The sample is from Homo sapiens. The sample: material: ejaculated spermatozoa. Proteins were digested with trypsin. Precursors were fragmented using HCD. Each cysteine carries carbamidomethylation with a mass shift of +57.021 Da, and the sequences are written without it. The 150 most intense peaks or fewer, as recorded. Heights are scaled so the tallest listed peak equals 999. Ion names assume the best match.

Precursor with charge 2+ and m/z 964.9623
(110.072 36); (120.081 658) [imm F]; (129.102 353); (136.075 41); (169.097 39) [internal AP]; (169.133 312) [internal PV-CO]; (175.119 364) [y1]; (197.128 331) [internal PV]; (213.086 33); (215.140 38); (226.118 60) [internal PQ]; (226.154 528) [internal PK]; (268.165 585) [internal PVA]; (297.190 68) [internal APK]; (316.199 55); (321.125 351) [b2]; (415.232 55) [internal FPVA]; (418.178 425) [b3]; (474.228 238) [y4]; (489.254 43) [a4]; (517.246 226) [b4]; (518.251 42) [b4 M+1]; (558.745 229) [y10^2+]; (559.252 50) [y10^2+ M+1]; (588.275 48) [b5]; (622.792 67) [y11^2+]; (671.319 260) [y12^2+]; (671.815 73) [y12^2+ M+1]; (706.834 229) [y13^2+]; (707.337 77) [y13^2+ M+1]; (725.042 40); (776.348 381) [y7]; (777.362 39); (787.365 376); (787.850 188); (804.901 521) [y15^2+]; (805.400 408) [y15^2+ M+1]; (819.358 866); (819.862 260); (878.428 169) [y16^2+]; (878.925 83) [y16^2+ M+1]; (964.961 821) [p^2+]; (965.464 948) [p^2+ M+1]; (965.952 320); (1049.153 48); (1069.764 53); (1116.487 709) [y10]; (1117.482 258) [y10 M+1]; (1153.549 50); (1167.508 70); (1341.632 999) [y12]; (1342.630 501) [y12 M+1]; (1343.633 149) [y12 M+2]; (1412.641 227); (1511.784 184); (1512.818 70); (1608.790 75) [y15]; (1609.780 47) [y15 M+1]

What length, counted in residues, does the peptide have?
17 amino acid residues.

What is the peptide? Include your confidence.
1. [Acetyl]-MFPVAPKPQDSSQPSDR - 99%

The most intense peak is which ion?
The peak at m/z 1341.632 is the ion y12, which here means the last 12 residues (PKPQDSSQPSDR), charge 1+.